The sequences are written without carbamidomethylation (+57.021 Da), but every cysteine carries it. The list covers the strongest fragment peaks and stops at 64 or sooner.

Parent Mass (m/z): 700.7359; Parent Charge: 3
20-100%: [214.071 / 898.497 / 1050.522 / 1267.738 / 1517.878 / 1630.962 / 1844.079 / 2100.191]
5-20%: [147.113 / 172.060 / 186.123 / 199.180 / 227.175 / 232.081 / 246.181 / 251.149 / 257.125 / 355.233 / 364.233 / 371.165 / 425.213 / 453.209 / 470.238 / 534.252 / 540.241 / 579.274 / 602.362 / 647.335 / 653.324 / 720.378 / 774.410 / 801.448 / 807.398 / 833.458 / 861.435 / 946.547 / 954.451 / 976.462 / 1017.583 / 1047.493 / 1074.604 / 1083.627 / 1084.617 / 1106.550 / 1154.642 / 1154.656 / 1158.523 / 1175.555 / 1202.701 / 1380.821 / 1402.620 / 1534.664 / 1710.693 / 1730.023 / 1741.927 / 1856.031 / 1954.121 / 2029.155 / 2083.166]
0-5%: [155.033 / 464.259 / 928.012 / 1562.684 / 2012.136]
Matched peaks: 147.11 = y1; 186.12 = internal GK; 199.18 = internal IL-28; 227.18 = internal IL; 246.18 = y2; 251.15 = internal LH; 257.13 = b3; 355.23 = internal ILAG; 364.23 = internal LHI; 371.17 = b4; 453.21 = b5-17; 464.26 = internal NVLH; 470.24 = b5; 540.24 = internal PNQAE; 653.32 = internal PNQAEI; 720.38 = b7; 801.45 = y7; 833.46 = b8; 898.50 = y8; 928.01 = b18^2; 946.55 = b9; 1017.58 = b10; 1074.60 = b11; 1154.66 = y11; 1202.70 = b12; 1267.74 = y12; 1380.82 = y13; 1517.88 = y14; 1630.96 = y15; 1730.02 = y16; 1741.93 = b17; 1844.08 = y17; 2012.14 = y19-17; 2029.16 = y19; 2100.19 = prec
Best match: AGQNVLHILAGKPNQAEIVK - 99%
Modified residues: none
Precursor mass error: +0.4 ppm
Matched intensity: 64%
Cleavages seen: 15 of 19
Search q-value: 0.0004
Source protein: Ankyrin (Fjoh_4067, A5FCJ6)
Organism: Flavobacterium johnsoniae
Precursor neutral mass: 2099.186 Da
Residues whose order the peaks leave open: G2-Q3, N14-E17

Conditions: Sample organism: Flavobacterium johnsoniae. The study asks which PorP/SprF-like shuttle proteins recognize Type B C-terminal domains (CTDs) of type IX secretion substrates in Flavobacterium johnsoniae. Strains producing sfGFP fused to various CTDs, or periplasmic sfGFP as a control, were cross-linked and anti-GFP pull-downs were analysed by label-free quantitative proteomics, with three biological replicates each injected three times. Sample details: strain: CJ1827 (streptomycin-resistant derivative of ATCC 17061); material: cell lysate; medium: Casitone Yeast Extract (CYE); extract: anti-GFP co-immunoprecipitation after DSSO cross-linking. The peptides result from digestion with trypsin. Source instrument: Q Exactive Plus. Note that fragments of known charge are reported as if singly charged.